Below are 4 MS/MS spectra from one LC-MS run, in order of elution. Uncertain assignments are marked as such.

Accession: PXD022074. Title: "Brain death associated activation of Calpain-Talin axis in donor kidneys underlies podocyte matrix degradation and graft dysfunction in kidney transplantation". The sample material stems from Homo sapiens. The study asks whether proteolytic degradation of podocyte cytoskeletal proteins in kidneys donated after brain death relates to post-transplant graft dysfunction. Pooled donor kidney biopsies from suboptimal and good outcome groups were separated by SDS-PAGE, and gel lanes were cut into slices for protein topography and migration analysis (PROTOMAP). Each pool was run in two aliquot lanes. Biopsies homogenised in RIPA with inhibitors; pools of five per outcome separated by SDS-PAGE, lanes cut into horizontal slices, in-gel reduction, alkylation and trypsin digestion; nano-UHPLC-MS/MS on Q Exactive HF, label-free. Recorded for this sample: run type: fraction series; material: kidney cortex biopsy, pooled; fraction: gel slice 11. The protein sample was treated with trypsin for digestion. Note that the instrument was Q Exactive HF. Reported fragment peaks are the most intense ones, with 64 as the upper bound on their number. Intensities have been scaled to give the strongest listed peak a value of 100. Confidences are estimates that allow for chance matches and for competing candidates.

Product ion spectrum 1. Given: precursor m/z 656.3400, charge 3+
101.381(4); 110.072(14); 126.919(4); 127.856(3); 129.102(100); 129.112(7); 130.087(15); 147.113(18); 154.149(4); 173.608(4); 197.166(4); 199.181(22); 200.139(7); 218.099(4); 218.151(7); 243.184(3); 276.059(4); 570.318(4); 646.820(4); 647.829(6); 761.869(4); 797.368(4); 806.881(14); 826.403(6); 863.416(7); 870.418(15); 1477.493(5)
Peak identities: 147.113 y1 +K, 218.151 y2 +A, 806.881 y14++, 863.416 y15++ +I, 647.829 b11++, 129.102 y1-H2O, 130.087 y1-NH3, 200.139 y2-H2O, 110.072 imm H
Assignment: KIIKDGEQ[Deamidated]HEDLNEVAK [tentative] or KIIKDGEQHEDLN[Deamidated]EVAK [tentative]
These differ only in where the modification sits.

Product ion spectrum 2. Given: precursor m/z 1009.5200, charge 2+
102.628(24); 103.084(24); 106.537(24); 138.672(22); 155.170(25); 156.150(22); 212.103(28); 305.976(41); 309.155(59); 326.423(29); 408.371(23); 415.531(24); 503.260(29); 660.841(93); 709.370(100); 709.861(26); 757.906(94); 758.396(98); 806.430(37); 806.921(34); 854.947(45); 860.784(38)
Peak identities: 660.841 y13++, 709.370 y14++ +P, 757.906 y15++ +P, 806.430 y16++ +P, 854.947 y17++ +P, 212.103 b3 +GGP, 309.155 b4 +P, 503.260 b6 +PP
Assignment: GGPPPPPPPPHNSGPPPPPAR as its M+1 isotope [leaning]

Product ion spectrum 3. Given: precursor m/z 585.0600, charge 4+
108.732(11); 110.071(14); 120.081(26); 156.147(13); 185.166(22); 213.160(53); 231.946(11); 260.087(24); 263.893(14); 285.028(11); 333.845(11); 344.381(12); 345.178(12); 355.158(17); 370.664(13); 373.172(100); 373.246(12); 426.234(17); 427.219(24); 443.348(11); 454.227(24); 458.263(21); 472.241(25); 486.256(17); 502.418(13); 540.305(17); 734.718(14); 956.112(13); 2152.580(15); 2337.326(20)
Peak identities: -
Assignment: unknown

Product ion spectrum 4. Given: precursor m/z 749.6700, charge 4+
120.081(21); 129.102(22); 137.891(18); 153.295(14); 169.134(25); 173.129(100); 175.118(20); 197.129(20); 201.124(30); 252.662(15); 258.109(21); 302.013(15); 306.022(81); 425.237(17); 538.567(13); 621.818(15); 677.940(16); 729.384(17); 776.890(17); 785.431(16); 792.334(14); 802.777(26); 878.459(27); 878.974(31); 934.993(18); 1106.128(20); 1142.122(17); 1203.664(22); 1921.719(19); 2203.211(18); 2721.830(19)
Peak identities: 175.118 y1 +R, 878.459 y15++, 934.993 y16++ +I, 1203.664 y21++, 802.777 y21+++, 201.124 b2 +SI, 785.431 b8, 173.129 a2, 425.237 internal-PVLD
Assignment: SISTSLPVLDLIDAIAPNAVRQEM[Oxidation]IRR as its M+1 isotope [tentative]